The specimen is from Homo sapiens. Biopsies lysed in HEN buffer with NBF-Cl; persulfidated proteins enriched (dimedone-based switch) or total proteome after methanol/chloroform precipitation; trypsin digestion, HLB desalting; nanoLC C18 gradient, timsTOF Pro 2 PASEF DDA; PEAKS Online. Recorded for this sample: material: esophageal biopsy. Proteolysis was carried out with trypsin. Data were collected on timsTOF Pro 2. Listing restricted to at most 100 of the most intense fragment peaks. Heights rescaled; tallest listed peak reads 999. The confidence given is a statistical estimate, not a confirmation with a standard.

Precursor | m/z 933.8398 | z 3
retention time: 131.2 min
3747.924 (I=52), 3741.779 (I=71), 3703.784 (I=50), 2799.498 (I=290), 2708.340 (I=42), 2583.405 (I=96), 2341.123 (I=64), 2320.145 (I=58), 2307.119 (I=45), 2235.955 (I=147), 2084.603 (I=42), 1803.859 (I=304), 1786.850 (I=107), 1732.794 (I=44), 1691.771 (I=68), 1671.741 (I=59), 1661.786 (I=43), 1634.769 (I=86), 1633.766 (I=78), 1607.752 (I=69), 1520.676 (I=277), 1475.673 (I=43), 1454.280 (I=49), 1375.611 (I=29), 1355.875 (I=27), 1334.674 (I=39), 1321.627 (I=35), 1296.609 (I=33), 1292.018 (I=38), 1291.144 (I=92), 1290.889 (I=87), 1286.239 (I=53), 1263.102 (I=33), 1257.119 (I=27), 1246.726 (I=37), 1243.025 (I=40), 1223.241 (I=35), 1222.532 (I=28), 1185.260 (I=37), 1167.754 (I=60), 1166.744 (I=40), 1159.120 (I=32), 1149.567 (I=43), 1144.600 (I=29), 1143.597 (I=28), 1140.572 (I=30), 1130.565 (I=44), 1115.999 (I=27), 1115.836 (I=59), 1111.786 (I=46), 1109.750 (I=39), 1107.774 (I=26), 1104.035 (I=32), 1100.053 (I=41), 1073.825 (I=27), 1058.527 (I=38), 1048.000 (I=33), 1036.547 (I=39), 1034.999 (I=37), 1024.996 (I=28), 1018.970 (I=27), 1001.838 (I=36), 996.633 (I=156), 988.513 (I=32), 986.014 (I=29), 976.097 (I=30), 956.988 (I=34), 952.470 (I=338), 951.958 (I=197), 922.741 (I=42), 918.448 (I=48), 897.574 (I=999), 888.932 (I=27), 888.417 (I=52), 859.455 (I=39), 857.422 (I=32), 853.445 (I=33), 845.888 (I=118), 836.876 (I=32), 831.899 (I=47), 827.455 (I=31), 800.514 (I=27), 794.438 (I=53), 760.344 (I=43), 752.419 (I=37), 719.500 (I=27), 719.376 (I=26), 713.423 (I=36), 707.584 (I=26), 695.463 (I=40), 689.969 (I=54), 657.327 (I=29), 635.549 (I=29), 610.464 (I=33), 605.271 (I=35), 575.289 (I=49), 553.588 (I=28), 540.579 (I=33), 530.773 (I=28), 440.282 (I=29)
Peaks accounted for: 440.282 -> y9-H2O^2 | 800.514 -> y8 | 836.876 -> b15-H2O^2 | 845.888 -> b15^2 | 897.574 -> y9 | 951.958 -> b17^2 | 996.633 -> y10 | 1034.999 -> b19-H2O^2 | 1109.750 -> y11 | 1166.744 -> y12 | 1520.676 -> b13 | 1633.766 -> b14 | 1634.769 -> b14 13C | 1786.850 -> b16-NH3 | 1803.859 -> b16 | 2799.498 -> precursor
Assignment: AFSEADM(ox)ERPLQELGLVPSAVLIVAK
Posterior probability: 0.60
Observed mass: 2798.498 Da